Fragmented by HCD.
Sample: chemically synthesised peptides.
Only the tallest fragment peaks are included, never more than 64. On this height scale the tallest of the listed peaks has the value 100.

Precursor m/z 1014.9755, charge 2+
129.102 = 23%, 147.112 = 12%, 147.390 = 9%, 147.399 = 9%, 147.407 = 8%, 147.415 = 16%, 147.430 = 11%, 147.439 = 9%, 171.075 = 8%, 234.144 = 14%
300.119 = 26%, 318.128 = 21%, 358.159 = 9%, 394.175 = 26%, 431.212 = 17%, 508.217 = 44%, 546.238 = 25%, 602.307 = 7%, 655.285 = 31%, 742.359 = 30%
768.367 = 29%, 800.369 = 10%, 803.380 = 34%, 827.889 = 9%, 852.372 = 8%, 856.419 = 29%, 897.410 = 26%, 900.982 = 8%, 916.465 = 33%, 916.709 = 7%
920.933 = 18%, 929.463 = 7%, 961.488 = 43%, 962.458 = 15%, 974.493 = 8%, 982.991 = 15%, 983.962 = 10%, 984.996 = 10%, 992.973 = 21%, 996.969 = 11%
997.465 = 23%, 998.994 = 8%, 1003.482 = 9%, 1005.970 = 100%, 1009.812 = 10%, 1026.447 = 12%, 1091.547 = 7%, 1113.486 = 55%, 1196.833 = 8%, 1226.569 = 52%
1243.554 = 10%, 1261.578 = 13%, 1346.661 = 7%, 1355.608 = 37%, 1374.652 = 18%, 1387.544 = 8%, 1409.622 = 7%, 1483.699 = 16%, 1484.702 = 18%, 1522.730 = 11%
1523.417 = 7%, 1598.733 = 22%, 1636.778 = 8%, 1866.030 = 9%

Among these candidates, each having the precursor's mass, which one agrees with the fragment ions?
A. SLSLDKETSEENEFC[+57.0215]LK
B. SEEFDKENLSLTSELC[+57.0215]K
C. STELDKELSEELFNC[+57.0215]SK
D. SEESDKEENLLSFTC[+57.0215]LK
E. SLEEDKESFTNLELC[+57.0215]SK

STELDKELSEELFNC[+57.0215]SK, listed as C.

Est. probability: 99%
Fragment assignments: 129.10 is y1-H2O+; 147.11 is y1+; 171.08 is b2-H2O+; 234.14 is y2+; 300.12 is b3-H2O+; 318.13 is b3+; 358.16 is internal ELD; 394.18 is y3+; 431.21 is b4+; 508.22 is y4+; 546.24 is b5+; 655.29 is y5+; 742.36 is y12++; 768.37 is y6+; 803.38 is b7+; 856.42 is y14++; 897.41 is y7+; 916.47 is b8+; 920.93 is y15++; 962.46 is y16-H2O++; 1003.48 is b9+; 1005.97 is p-H2O++; 1026.45 is y8+; 1113.49 is y9+; 1226.57 is y10+; 1243.55 is b11-H2O+; 1261.58 is b11+; 1346.66 is a12+; 1355.61 is y11+; 1374.65 is b12+; 1483.70 is y12+; 1484.70 is y12+ 13C; 1598.73 is y13+